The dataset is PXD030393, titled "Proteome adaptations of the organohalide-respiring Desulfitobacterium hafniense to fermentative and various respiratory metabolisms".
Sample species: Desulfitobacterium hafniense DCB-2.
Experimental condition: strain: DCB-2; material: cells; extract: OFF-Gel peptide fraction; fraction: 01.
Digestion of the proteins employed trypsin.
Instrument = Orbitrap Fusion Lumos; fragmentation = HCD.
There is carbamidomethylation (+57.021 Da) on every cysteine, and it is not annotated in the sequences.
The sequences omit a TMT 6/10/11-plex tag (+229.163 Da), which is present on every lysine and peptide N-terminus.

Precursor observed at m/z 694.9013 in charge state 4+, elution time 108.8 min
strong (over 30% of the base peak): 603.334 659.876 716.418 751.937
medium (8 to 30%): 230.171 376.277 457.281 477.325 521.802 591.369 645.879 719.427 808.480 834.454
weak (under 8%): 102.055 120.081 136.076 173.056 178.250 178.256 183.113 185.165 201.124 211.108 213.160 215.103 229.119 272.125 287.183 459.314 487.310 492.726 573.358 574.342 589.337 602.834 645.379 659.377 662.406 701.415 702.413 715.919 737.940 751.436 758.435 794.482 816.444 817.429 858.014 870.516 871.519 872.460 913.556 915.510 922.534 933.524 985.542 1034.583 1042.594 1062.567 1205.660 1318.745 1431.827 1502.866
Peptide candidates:
- NKPDEYILAIVEVDGANTK, confident, 98%
Modified residues: only the fixed ones
Formula: C116[13C]12H209N26[15N]3O38
Theoretical neutral mass: 2775.5627 Da
Intensity explained: 87%
Measured neutral mass: 2775.576 Da
Ion assignments: 376.277 y1, 477.325 y2, 591.369 y3, 662.406 y4, 719.427 y5, 834.454 y6, 933.524 y7, 1062.567 y8, 913.556 b4, 457.281 b4²⁺, 1042.594 b5, 521.802 b5²⁺, 1205.660 b6, 603.334 b6²⁺, 1318.745 b7, 659.876 b7²⁺, 1431.827 b8, 716.418 b8²⁺, 1502.866 b9, 751.937 b9²⁺, 808.480 b10²⁺, 858.014 b11²⁺, 922.534 b12²⁺, 459.314 y2-H2O, 573.358 y3-H2O, 574.342 y3-NH3, 287.183 y3-H2O²⁺, 645.379 y4-NH3, 701.415 y5-H2O, 816.444 y6-H2O, 817.429 y6-NH3, 915.510 y7-H2O, 173.056 internal DG, 185.165 internal IV-CO, 201.124 internal VE-CO, 211.108 internal VE-H2O, 213.160 internal IV, 215.103 internal VD, 229.119 internal VE, 272.125 internal VDG, 102.055 imm. E, 136.076 imm. Y, 230.171 whole tag